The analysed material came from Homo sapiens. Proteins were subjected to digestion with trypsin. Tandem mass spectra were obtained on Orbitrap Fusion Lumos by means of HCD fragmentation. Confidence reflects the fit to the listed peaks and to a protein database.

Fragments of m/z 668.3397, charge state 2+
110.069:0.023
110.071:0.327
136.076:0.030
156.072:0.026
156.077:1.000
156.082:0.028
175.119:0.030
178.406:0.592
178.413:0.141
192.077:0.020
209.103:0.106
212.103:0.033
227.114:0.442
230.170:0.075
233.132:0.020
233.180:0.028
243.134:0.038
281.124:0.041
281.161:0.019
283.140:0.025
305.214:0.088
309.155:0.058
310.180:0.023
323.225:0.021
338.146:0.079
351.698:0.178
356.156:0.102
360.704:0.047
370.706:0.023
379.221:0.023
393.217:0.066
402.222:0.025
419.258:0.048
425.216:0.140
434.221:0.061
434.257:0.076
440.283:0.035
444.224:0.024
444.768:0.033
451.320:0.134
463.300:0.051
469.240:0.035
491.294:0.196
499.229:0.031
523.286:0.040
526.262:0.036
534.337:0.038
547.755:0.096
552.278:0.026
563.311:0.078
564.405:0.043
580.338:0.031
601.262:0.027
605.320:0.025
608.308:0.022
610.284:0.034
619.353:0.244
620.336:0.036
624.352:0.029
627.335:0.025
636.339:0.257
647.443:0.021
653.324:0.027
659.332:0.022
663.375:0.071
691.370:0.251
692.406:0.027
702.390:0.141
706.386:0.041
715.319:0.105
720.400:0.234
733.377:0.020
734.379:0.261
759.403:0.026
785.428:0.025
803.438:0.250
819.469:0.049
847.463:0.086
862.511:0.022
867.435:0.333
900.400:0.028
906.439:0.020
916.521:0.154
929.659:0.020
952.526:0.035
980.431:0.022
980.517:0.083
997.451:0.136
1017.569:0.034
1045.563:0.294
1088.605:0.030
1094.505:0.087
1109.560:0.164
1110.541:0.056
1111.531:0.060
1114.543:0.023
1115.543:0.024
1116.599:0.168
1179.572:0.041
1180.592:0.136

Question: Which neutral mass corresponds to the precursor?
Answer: In daltons, 1334.665, from (m/z − 1.00728) × 2.

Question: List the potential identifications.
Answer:
1. [+304.2071]-WQTM[+15.9949]IEAH (secure, 99%)

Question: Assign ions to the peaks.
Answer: 156.077 is y1, 227.114 is y2, 356.156 is y3, 469.240 is y4, 491.294 is b1, 619.353 is b2, 720.400 is b3, 867.435 is b4, 980.517 is b5, 1109.560 is b6, 1180.592 is b7, 209.103 is y2-18, 338.146 is y3-18, 552.278 is y5-64, 653.324 is y6-64, 702.390 is b3-18, 803.438 is b4-64, 916.521 is b5-64, 1045.563 is b6-64, 1116.599 is b7-64, 463.300 is a1, 692.406 is a3, 952.526 is a5, 636.339 is parent-64^2, 659.332 is parent-18^2, 110.071 is imm H, 305.214 is tag ion

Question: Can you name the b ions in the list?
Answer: b1, b2, b3, b4, b5, b6 and b7.

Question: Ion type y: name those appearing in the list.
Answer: y1, y2, y3 and y4.

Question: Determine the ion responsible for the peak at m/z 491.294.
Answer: The peak at m/z 491.294 is assigned to b1, which represents the first residue (W), charge 1+.

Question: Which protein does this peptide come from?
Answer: Small ribosomal subunit protein eS1 (RPS3A, P61247), residues 117 to 124.